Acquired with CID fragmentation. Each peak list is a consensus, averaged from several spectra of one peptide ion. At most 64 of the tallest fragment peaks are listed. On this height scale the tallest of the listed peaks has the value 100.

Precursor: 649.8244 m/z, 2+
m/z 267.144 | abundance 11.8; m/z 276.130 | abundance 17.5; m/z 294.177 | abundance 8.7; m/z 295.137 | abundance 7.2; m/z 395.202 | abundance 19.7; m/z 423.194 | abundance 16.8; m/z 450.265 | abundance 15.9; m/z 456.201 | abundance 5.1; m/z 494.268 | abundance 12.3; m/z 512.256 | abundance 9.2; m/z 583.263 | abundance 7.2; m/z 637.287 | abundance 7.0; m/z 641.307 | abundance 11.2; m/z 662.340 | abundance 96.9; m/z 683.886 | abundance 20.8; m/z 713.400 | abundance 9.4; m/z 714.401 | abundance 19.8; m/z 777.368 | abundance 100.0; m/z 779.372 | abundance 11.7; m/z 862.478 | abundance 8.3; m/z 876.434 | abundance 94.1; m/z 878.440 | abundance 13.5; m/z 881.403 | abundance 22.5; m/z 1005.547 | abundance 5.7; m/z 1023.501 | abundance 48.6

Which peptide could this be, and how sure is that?
1. AGFFVDPDGVFK (prob. 0.99)

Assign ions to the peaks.
y7 777.368
y6 662.340
y8 876.434
y9 1023.501
a4 395.202
b3 276.130
b4 423.194
y4 450.265
FF-CO internal 267.144
prec-NH3 2+ 641.307
y9 2+ 512.256
y2 294.177
FF internal 295.137
b6 637.287

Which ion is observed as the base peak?
That's y7 at m/z 777.368, in other words the last 7 residues (DPDGVFK), charge 1+.

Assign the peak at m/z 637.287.
mz=637.287; ion=b6; description=the first 6 residues (AGFFVD), charge 1+